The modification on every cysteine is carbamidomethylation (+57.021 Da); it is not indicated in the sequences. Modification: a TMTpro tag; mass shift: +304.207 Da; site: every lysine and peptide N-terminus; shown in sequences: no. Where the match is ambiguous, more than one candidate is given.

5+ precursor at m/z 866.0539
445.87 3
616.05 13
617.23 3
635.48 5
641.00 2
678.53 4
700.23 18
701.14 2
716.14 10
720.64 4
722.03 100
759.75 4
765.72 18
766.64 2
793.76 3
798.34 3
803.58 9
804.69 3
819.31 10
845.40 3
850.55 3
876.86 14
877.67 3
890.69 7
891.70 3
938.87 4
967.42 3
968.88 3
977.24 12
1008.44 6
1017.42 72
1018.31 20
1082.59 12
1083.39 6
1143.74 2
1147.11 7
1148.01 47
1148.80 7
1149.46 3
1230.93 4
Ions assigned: 445.87 -> y8²⁺ | 616.05 -> y11²⁺ | 641.00 -> b7²⁺ | 700.23 -> y13²⁺ | 793.76 -> y7 | 819.31 -> b10²⁺ | 876.86 -> b11²⁺ | 890.69 -> y8 | 891.70 -> y8 iso1 | 1017.42 -> y19²⁺ | 1148.01 -> b16²⁺
Best candidate: GTAAENKENLDPSNLMPPPNQTPAPDQPFALSTVR
ID confidence: fairly confident
Lower-ranked matches: nothing close
Precursor error: +1.9 ppm
Explained intensity: 42%
Protein's organism: Homo sapiens
Precursor neutral mass: 4325.233 Da
Order not shown by the fragments: G1-K7, E8-L10, P12-M16, P17-T22, P23-A24, P25-Q27, F29-R35

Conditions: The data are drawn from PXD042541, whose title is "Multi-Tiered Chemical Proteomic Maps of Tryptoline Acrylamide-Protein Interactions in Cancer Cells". Sample origin: Homo sapiens. Sample conditions: strain: Ramos; material: cells. Digestion: trypsin. Which fragmentation method? CID. Fragment m/z values are accurate only to about 0.5.